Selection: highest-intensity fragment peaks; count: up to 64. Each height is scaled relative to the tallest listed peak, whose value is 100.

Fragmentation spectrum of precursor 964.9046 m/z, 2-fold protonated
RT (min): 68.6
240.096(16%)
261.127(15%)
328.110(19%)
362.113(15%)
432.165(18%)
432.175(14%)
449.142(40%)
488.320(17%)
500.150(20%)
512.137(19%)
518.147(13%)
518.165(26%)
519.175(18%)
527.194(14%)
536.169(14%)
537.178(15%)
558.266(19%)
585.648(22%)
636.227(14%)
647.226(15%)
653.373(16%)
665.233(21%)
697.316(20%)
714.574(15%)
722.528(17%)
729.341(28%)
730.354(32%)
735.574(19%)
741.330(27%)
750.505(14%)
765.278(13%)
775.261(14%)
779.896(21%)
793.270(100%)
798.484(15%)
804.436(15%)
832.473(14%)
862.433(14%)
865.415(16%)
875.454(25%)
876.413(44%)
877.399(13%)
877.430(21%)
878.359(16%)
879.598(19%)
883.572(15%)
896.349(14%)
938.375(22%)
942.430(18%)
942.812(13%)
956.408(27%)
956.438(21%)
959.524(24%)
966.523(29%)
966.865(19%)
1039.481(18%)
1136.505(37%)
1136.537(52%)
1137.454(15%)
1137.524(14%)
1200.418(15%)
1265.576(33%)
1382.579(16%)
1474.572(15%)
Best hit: C(+39.99)AFSSQEPYFGYSGAFK
Conf.: possible, 40%
Fragment matches: 362.11 [b3]; 432.17 [SSQE internal]; 449.14 [b4]; 518.17 [b5-18]; 536.17 [b5]; 697.32 [y12(2+)]; 729.34 [y7]; 765.28 [a7]; 775.26 [b7-18]; 793.27 [b7]; 876.41 [y8]; 956.41 [precursor-17(2+)]; 1039.48 [y9]; 1136.54 [y10]; 1265.58 [y11]

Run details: Recorded for this sample: organism: Macaca fascicularis; material: sperm. Protease for the digest: trypsin. Run on timsTOF Pro.